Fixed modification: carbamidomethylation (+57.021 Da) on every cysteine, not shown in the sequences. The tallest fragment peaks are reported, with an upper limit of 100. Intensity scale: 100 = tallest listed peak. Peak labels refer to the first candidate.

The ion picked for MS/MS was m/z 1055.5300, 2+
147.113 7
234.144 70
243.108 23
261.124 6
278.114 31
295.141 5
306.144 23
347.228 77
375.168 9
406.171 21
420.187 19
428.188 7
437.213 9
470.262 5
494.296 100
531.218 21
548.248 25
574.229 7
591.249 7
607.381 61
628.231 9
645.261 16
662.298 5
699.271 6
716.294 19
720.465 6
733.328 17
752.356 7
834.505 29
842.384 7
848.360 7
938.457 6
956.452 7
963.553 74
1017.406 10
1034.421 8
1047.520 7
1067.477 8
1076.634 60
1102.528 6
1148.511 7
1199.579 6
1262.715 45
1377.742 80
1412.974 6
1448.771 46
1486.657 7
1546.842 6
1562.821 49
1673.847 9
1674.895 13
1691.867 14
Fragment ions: 147.113 is y1 | 234.144 is y2 | 347.228 is y3 | 494.296 is y4 | 607.381 is y5 | 720.465 is y6 | 834.505 is y7 | 963.553 is y8 | 1076.634 is y9 | 1262.715 is y10 | 1377.742 is y11 | 1448.771 is y12 | 1562.821 is y13 | 306.144 is b3 | 420.187 is b4 | 548.248 is b5 | 733.328 is b7 | 848.360 is b8 | 1034.421 is b9 | 1673.847 is y14-17 | 531.218 is b5-17 | 645.261 is b6-17 | 716.294 is b7-17 | 1017.406 is b9-17 | 1486.657 is b13-17 | 243.108 is int(NQ) | 278.114 is int(YN) | 406.171 is int(YNQ) | 428.188 is int(NQNA) | 470.262 is int(IENL)
Top candidate: AAYNQNADWIENLLFLSK
Estimated probability: 99%
Also possible: -
Intensity explained: 86%; Cleavages seen: 15 of 17; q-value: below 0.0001; Organism: Caenorhabditis elegans; Measured neutral mass: 2109.045 Da; Order not fixed by the main ion series: A1-Y3

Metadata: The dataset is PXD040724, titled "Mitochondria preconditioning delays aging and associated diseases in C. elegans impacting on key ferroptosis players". Organism of origin: Caenorhabditis elegans. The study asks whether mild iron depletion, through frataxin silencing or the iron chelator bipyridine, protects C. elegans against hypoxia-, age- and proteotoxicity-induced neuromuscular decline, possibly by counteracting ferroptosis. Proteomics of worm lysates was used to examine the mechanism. Sample conditions: material: whole worms; extract: tryptic digest of worm lysate. The peptides result from digestion with trypsin. Run on Q Exactive.